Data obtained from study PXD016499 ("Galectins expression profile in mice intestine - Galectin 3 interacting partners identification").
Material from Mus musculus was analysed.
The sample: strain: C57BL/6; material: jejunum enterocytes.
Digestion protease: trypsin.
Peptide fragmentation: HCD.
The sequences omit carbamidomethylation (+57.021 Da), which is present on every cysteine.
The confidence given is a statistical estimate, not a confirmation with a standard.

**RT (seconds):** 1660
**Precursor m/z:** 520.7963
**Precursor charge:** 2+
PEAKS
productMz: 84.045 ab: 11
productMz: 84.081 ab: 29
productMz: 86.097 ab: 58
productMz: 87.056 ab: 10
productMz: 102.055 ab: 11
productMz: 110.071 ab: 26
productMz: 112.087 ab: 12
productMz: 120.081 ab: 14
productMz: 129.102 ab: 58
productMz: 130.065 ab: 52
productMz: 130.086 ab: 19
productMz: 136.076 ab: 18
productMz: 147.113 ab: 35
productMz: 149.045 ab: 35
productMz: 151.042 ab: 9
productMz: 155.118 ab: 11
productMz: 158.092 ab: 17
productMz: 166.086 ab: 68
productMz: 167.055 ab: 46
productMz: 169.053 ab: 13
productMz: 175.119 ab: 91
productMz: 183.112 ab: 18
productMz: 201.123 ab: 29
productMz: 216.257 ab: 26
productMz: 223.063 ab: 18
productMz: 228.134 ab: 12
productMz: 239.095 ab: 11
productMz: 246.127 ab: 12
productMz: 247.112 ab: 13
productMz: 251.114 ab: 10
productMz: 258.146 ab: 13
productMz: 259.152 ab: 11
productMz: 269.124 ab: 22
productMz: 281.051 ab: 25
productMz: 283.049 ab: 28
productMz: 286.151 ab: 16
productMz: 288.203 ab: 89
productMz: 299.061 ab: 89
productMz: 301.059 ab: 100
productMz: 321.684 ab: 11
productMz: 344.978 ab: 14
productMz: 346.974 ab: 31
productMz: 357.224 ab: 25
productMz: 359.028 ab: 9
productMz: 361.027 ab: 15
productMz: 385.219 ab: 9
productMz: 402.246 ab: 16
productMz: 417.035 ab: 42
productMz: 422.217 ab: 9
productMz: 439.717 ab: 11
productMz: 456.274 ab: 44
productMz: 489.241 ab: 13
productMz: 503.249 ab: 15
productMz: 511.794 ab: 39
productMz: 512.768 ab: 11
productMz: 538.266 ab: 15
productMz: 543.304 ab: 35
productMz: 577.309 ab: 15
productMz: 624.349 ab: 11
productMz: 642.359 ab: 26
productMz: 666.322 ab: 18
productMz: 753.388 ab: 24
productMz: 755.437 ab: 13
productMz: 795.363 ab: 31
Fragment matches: 84.045 = E-H2O immonium | 86.097 = L/I immonium | 102.055 = a1 | 112.087 = R-NH3 immonium | 158.092 = y1-NH3 | 175.119 = y1 | 269.124 = b2-NH3 | 286.151 = b2 | 288.203 = y2 | 321.684 = y5++ | 456.274 = y7++ | 511.794 = p-H2O++ | 624.349 = b5 | 642.359 = y5 | 753.388 = b6 | 755.437 = y6
Peptide candidates:
- ERLPQEIR (99%)
PTMs: none
Elemental formula: C44H77N15O14
Theoretical neutral mass: 1039.5774 Da
Precursor mass error: +0.6 ppm
Bond coverage: 6 of 7
Species: Mus musculus
Measured neutral mass: 1039.578 Da
Residues whose order the peaks leave open: P4-Q5